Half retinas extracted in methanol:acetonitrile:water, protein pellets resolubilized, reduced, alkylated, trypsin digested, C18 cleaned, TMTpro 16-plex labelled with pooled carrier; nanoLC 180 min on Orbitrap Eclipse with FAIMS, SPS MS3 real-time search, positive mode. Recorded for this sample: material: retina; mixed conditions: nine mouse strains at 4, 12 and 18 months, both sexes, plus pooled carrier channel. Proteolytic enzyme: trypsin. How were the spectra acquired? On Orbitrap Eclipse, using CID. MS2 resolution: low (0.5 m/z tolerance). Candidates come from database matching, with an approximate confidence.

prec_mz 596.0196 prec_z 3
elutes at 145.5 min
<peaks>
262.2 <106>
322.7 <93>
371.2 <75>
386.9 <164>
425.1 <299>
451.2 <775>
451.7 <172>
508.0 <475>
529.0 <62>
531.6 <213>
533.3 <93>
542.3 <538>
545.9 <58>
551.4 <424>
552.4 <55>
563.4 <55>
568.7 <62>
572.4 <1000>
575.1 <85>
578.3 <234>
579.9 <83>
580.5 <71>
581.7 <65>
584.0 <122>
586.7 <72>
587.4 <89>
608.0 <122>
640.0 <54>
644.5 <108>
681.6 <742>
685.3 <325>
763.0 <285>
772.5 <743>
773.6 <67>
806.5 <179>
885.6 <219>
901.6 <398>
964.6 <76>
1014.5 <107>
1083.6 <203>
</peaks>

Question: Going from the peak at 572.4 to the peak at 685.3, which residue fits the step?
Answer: Delta = 112.9; match: leucine or isoleucine (L/I) (residue mass 113.1).

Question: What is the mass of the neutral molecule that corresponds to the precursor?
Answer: Neutral mass = 3 × (m/z − 1.00728) = 1785.037 Da.

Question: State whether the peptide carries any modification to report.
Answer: Yes, report a TMTpro tag on the N-terminus.

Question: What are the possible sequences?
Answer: [TMTpro]-LLLQELSLFYSR
Confidence in the match: 99%
Could also be: none in contention

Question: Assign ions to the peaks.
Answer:
ion	m/z
y4	572.4
y6 or b4	772.5
b9++	681.6
b7-H2O++	542.3
y8++ or b6++	508.0
b7++	551.4
b5	901.6
y5	685.3
y3	425.1
b10++	763.0
y7	885.6
b7-H2O	1083.6
b11++	806.5
y6++	386.9
b8++	608.0
b3	644.5
y8	1014.5
y2	262.2
b3++	322.7

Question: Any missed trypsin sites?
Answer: None present.

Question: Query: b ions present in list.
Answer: b3, b5, b7, b8, b9, b10 and b11.

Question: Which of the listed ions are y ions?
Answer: y2, y3, y4, y5, y6, y7 and y8.

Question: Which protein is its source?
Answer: MAGUK p55 subfamily member 4 (Mpp4, Q6P7F1), residues 33 to 44.